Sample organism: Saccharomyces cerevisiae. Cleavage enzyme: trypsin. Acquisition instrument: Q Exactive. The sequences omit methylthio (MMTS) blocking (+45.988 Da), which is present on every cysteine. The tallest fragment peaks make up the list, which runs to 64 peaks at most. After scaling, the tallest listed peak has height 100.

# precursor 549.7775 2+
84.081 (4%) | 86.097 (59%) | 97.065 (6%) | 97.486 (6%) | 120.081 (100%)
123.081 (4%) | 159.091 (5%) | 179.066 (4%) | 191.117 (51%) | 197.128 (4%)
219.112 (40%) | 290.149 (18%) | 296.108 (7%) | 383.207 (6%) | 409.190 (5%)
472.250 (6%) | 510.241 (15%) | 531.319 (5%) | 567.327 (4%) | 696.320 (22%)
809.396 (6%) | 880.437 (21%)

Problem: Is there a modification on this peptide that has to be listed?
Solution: Nope.

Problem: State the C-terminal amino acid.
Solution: The residue is lysine (K).

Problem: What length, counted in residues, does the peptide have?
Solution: 9 residues in total.

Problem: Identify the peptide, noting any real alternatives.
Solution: FAAIWTLCK
Assignment confidence: 99%
Next best: none in contention

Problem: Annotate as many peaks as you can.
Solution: 84.081 imm. K-NH3; 86.097 imm. L/I; 120.081 imm. F; 159.091 imm. W; 191.117 a2; 219.112 b2; 290.149 b3; 296.108 y2; 409.190 y3; 472.250 AIWT internal; 510.241 y4; 696.320 y5; 809.396 y6; 880.437 y7

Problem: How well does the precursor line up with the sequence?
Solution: Compared with the calculated m/z (549.7774), the error amounts to +0.2 ppm.

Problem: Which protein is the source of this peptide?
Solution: DNA-directed RNA polymerase II subunit RPB1 (RPO21, P04050), residues 135 to 143.

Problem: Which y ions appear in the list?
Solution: y2, y3, y4, y5, y6 and y7.

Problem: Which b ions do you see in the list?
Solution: b2 and b3.